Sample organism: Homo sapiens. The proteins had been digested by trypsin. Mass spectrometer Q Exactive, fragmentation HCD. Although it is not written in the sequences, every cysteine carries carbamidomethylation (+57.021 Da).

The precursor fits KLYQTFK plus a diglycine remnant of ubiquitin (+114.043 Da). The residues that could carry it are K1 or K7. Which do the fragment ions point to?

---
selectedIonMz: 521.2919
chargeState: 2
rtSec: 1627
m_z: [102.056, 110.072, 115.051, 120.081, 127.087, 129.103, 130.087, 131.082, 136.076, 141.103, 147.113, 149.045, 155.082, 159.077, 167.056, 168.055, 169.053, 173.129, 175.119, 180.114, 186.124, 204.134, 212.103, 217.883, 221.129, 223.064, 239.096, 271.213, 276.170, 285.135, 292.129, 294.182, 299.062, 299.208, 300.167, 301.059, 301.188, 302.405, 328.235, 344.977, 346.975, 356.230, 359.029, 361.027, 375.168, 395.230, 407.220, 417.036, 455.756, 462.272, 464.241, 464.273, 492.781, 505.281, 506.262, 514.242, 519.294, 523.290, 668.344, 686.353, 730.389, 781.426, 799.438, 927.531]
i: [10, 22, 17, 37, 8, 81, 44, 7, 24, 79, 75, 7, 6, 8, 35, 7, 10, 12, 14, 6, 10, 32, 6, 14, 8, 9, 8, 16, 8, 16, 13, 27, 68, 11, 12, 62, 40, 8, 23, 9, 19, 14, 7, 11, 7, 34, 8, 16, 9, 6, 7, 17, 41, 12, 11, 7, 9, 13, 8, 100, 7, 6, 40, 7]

The modification sits at K1, so the peptide is K[GG]LYQTFK. Supporting ion data: y(1) at 147.113, y(5) at 686.353 and y(6) at 799.438. Fit: K1, not K7.

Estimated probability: 99%
Assigned peaks: 120.081 immonium F | 129.103 y(1)-18 | 130.087 y(1)-17 | 136.076 immonium Y | 147.113 y(1) | 276.170 y(2)-18 | 294.182 y(2) | 328.235 a(2) | 356.230 b(2) | 395.230 y(3) | 505.281 y(4)-18 | 506.262 y(4)-17 | 519.294 b(3) | 523.290 y(4) | 668.344 y(5)-18 | 686.353 y(5) | 730.389 b(5)-18 | 781.426 y(6)-18 | 799.438 y(6)